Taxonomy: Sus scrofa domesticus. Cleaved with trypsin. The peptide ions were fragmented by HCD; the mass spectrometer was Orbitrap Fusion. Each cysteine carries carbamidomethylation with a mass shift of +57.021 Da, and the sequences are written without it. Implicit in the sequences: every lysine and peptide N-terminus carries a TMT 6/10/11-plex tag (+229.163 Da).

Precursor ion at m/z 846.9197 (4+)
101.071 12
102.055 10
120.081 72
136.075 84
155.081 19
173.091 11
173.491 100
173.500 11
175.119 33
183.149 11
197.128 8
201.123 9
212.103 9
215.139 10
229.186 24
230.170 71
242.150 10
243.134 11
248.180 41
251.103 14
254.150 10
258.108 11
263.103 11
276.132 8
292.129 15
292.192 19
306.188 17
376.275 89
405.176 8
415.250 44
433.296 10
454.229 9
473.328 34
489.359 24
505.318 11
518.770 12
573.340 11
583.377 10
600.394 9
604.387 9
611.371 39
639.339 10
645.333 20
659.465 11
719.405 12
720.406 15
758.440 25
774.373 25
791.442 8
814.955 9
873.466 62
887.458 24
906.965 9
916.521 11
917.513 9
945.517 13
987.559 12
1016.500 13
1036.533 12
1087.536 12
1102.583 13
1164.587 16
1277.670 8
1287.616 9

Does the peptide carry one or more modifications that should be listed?
No, nothing to report.

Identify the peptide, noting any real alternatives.
ANPVFDYQLYFQEPGVAEAELEQNLDR
Estimated confidence: very strong, 99%

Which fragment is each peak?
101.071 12 imm Q
102.055 10 imm E
120.081 72 imm F
136.075 84 imm Y
155.081 19 unknown
173.091 11 unknown
173.491 100 unknown
173.500 11 unknown
175.119 33 y1
183.149 11 unknown
197.128 8 unknown
201.123 9 unknown
212.103 9 unknown
215.139 10 unknown
229.186 24 unknown
230.170 71 tag ion
242.150 10 unknown
243.134 11 unknown
248.180 41 unknown
251.103 14 unknown
254.150 10 internal PGV
258.108 11 unknown
263.103 11 unknown
276.132 8 unknown
292.129 15 unknown
292.192 19 unknown
306.188 17 unknown
376.275 89 unknown
405.176 8 internal FQE
415.250 44 b2
433.296 10 unknown
454.229 9 internal PGVAE
473.328 34 unknown
489.359 24 unknown
505.318 11 unknown
518.770 12 unknown
573.340 11 unknown
583.377 10 a4
600.394 9 unknown
604.387 9 unknown
611.371 39 b4
639.339 10 unknown
645.333 20 y5
659.465 11 unknown
719.405 12 unknown
720.406 15 unknown
758.440 25 b5
774.373 25 y6
791.442 8 unknown
814.955 9 unknown
873.466 62 b6
887.458 24 y7
906.965 9 unknown
916.521 11 unknown
917.513 9 unknown
945.517 13 unknown
987.559 12 unknown
1016.500 13 y8
1036.533 12 b7
1087.536 12 y9
1102.583 13 unknown
1164.587 16 b8
1277.670 8 b9
1287.616 9 y11

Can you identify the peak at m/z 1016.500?
The peak at m/z 1016.500 is y8: the last 8 residues (ELEQNLDR), charge 1+.

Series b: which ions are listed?
b2, b4, b5, b6, b7, b8 and b9.